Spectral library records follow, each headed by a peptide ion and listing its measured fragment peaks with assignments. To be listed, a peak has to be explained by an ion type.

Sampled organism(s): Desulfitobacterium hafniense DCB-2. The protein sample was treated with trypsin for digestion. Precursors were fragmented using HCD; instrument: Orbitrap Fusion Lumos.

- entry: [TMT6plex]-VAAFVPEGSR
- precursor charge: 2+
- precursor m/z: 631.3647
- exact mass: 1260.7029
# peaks
120.0820 <14> F immonium
158.0940 <13> y1-NH3
175.1207 <28> y1
199.1097 <11> int PE-CO
227.1049 <14> int PE
230.1725 <100> intact tag
284.1269 <12> int PEG
290.1528 <13> int AAF
301.2469 <29> a1
302.1490 <9> y3-NH3
319.1757 <41> y3
329.2421 <30> b1
371.1599 <6> int PEGS
372.2848 <13> a2
400.2800 <58> b2
443.3227 <13> a3
471.3180 <83> b3
528.2465 <31> y5-NH3
545.2731 <25> y5
590.3925 <16> a4
618.3875 <67> b4
644.3421 <8> y6
689.4616 <7> a5
717.4567 <29> b5
791.4116 <9> y7
862.4494 <16> y8
933.4865 <40> y9
//
Assignment confidence: 99%

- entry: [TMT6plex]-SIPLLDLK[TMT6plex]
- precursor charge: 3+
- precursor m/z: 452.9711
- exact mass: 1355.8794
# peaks
183.1506 <4> int IP-CO
201.1248 <8> int LD-CO
211.1455 <3> int IP
229.1201 <4> int LD
230.1719 <16> intact tag
289.2095 <4> a1
317.2049 <25> b1
376.2790 <54> y1
402.2948 <16> a2
412.2791 <4> b2-H2O
430.2901 <100> b2
439.2595 <2> int PLLD
489.3641 <43> y2
527.3439 <8> b3
586.3813 <3> y3-H2O
604.3919 <31> y3
612.4332 <16> a4
640.4284 <40> b4
699.4652 <1> y4-H2O
717.4763 <7> y4
868.5410 <6> b6
//
Assignment confidence: 99%

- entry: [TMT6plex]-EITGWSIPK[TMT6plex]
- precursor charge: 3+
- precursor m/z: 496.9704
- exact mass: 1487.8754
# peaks
159.0932 <40> W immonium
230.1724 <35> intact tag
237.1703 <20> y2++
331.2213 <4> a1
359.2166 <15> b1
376.2796 <57> y1
444.3066 <3> a2
472.3019 <13> b2
473.3334 <100> y2
573.3503 <13> b3
630.3722 <28> b4
788.4576 <13> a5
816.4532 <13> b5
875.4906 <5> a6
885.4746 <27> b6-H2O
903.4855 <16> b6
//
Assignment confidence: 99%

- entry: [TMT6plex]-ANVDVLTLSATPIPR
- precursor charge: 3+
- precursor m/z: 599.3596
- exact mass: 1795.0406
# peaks
175.1204 <7> y1
187.1457 <9> int LT-CO
197.1302 <7> int LT-H2O
215.1408 <5> int LT
230.1722 <23> intact tag
255.1474 <27> y2-NH3
272.1741 <13> y2
301.2101 <5> b1
415.2542 <12> b2
482.3126 <28> y4
486.3289 <4> a3
514.3236 <11> b3
583.3610 <12> y5
629.3514 <100> b4
636.3876 <4> y6-H2O
654.3986 <12> y6
700.4255 <5> a5
723.4206 <7> y7-H2O
728.4202 <60> b5
741.4313 <39> y7
841.5050 <19> b6
854.5157 <15> y8
924.5425 <19> b7-H2O
937.5537 <5> y9-H2O
942.5532 <7> b7
955.5640 <11> y9
//
Assignment confidence: 99%